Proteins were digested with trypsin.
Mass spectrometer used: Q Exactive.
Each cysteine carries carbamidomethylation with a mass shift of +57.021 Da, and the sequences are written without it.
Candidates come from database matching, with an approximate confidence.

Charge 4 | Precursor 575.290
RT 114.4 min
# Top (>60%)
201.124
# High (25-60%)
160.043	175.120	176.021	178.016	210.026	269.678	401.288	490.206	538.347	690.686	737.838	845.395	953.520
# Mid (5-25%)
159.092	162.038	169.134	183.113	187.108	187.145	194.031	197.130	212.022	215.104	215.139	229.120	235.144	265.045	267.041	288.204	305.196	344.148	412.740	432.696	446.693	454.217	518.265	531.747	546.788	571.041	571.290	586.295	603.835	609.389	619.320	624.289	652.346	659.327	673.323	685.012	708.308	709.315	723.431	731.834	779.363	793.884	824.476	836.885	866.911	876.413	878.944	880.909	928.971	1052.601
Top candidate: DIDVVAVNDLGPVETNAHLLR plus a calcium ion in place of two protons (+37.947 Da), site not determined, strong, 90%
Neutral mass: 2297.131 Da
Peak assignments: a2 201.124, y3 401.288, y4 538.347, y1 175.120, y19^3+ 690.686, y4^2+ 269.678, y8 953.520, y7 824.476, y19^4+ 518.265, y2 288.204, b2 229.120, parent-17^4+ isotope 571.290, b3 344.148, y17^3+ 619.320, y6 723.431, internal-DV-28 187.108, y16^2+ 878.944, y5 609.389, parent-17^4+ 571.041, internal-DV 215.104, y11^2+ 603.835, y5^2+ 305.196, y16^3+ 586.295, y18^3+ 652.346, internal-PV 197.130, y7^2+ 412.740, y9 1052.601, y14^2+ 793.884, internal-PV-28 169.134